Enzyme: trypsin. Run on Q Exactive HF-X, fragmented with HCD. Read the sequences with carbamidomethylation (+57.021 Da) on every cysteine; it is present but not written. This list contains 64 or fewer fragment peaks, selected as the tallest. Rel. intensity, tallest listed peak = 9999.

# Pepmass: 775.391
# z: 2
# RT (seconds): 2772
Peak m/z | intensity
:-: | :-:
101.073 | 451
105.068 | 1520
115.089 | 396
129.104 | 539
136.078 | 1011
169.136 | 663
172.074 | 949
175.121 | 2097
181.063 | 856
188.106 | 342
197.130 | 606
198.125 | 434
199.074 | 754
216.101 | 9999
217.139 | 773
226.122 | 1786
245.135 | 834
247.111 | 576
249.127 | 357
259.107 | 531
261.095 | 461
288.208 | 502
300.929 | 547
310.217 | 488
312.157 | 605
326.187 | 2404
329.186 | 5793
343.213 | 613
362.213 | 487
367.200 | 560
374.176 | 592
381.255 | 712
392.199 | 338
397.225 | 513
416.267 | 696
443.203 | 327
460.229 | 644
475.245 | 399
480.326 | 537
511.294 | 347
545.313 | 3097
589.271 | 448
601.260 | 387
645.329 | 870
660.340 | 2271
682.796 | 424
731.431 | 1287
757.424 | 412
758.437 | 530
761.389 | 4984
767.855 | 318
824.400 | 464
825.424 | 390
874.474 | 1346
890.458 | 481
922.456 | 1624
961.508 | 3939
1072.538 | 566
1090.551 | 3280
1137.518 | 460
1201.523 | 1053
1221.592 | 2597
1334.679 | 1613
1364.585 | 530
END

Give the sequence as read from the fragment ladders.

Precursor record: m/z 775.391 | charge 2+ | neutral mass 1548.767 Da.

y ions read from the C-terminal end; the starting point is water plus a proton (19.018):
y1 175.121: +156.103 = R
y2 288.208: +113.087 = L/I
y3 416.267: +128.059 = Q
y4 545.313: +129.046 = E
y5 660.340: +115.027 = perhaps D
y6 761.389: +101.049 = T
y7 874.474: +113.085 = L/I
y8 961.508: +87.034 = S
y9 1090.551: +129.043 = E
y10 1221.592: +131.041 = M
y11 1334.679: +113.087 = L/I
The last y ion falls 215.10 short of MH+, which corresponds to a gap consistent with N + T, or Q + S

The b-ion series, read from the N-terminus, with a start of 1.007 (one proton):
b2 216.101: +215.094 = a gap consistent with N + T, or Q + S
b3 329.186: +113.085 = L/I
b4 460.229: +131.043 = M
b5 589.271: +129.042 = E

Reading, N- to C-terminus: [215.094 Da]LMESLT[115.027 Da]EQLR (unresolved stretches are given as masses). Any L could be I.

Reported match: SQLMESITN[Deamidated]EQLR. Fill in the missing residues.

- SQ: calculated 215.091, observed 215.094
- N[Deamidated]: calculated 115.027, observed 115.027
Whole peptide: calculated 1548.745 Da, measured 1548.767.

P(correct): 99%
Assigned peaks:
175.121 → y1+
288.208 → y2+
416.267 → y3+
545.313 → y4+
660.340 → y5+
761.389 → y6+
874.474 → y7+
961.508 → y8+
1090.551 → y9+
1221.592 → y10+
1334.679 → y11+
216.101 → b2+
329.186 → b3+
460.229 → b4+
589.271 → b5+
1072.538 → y9-H2O+
199.074 → b2-NH3+
312.157 → b3-NH3+
443.203 → b4-NH3+
188.106 → a2+
217.139 → internal LM-CO
245.135 → internal LM
261.095 → internal ME
374.176 → internal LME
101.073 → imm Q